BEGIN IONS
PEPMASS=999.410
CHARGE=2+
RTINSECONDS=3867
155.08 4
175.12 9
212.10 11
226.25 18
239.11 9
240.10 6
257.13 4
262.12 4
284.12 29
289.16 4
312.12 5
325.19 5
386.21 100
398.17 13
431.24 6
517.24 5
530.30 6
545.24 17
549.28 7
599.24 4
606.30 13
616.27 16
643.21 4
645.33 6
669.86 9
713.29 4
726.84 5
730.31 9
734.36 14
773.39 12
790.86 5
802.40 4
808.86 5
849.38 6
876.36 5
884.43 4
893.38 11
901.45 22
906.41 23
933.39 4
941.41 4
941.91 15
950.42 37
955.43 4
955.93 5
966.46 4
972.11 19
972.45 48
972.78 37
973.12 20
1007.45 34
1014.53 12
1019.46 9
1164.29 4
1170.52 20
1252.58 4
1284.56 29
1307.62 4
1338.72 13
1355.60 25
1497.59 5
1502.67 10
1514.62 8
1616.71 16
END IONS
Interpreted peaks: 155.08 b2-H3PO4, 175.12 y1, 212.10 internal-PGG, 262.12 internal-NF, 284.12 b3-H3PO4, 289.16 y3, 386.21 y4, 398.17 b4-H3PO4, 545.24 b5-H3PO4, 549.28 y5, 606.30 y6, 616.27 b6-H3PO4, 643.21 b5, 730.31 b7-H3PO4, 734.36 y7, 808.86 y15²⁺, 849.38 y8, 893.38 b8-H3PO4, 906.41 y9, 950.42 p-H3PO4²⁺, 1007.45 y10, 1170.52 y11, 1284.56 y12, 1355.60 y13, 1502.67 y14, 1514.62 b14-H3PO4, 1616.71 y15
What it could be:
* T[Phospho]AENFANYTGDQGYPGGR [99%]
Molecular formula: C82H117N24O33P
Theoretical neutral mass: 1996.7952 Da
Explained intensity: 57%
Bond coverage: 14 of 17
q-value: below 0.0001
Order taken from the database: T1-E3

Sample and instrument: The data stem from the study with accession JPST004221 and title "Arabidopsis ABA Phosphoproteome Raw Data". Origin (species): Arabidopsis thaliana. Cleaved with trypsin. Instrument and fragmentation method: Q Exactive, HCD.